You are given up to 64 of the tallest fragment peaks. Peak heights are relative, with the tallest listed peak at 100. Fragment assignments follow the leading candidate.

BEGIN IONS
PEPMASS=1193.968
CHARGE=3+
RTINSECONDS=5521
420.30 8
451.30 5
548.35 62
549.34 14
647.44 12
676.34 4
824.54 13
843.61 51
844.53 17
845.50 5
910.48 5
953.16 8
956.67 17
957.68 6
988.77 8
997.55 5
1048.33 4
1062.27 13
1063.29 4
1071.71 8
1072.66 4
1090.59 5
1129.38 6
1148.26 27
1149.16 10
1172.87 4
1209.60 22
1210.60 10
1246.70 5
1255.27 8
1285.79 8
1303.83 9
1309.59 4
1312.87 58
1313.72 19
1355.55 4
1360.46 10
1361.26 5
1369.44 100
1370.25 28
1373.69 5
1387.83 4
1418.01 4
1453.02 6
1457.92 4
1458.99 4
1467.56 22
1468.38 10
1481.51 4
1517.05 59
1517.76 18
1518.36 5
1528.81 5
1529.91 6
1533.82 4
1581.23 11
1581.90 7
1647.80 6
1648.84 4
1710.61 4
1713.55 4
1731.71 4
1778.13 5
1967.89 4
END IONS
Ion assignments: y1 +K(tmtpro) = 451.30, y3 +VP = 647.44, y5 +PV = 843.61, y6 +L = 956.67, y7 +D = 1071.71, y8 +T = 1172.87, y9 +L = 1285.79, y11 +GD = 1457.92, y24++ = 1453.02, y25++ +G = 1481.51, y28++ +GAA = 1581.23, b1 +(tmtpro)-N(deam) = 420.30, b5 = 676.34, b7 +PH = 910.48, b8 +S = 997.55, b10 +PD = 1209.60, b14 = 1647.80, b14++ = 824.54, b16++ +EQ = 953.16, b17++ +A = 988.77, b18++ +F = 1062.27, b19++ +G = 1090.59, b20++ +D = 1148.26, b22++ +LT = 1255.27, b23++ +D = 1312.87, b24++ +L = 1369.44, b25++ +P = 1418.01, b26++ +V = 1467.56, b23-H2O++ = 1303.83, b24-H2O++ = 1360.46, y2 or b3 = 548.35, y26++ or b27++ = 1517.05, y5 isotope = 844.53, y6 isotope = 957.68, y7 isotope = 1072.66, b10 isotope = 1210.60, b14 isotope = 1648.84
Interpretation: (tmtpro)-N(deam)GAAGPHSPDPLLDEQAFGDLTDLPVVPK(tmtpro)
Confidence: very likely
Mods: a TMTpro tag on the N-terminus, deamidation on N1 and a TMTpro tag on K29; Formula: C148[13C]14H253N35[15N]4O51; Bonds covered: 19 of 28; Source protein: Cdc42 effector protein 4 (CDC42EP4, Q9H3Q1); Location: 167-195

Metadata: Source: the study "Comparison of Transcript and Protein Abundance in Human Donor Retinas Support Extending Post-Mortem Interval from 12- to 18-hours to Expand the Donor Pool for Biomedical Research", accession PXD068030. Sample origin: Homo sapiens. Conditions of this sample: material: retina (macular punch inferior to fovea); mixed in multiplex: post-mortem interval 12 h and 18 h, 7 donors; fraction: high pH fraction 23% acetonitrile. Proteolytic enzyme: trypsin. The fragmentation method was CID, and the measurements were made on Orbitrap Eclipse. MS2 resolution: low (0.5 m/z tolerance).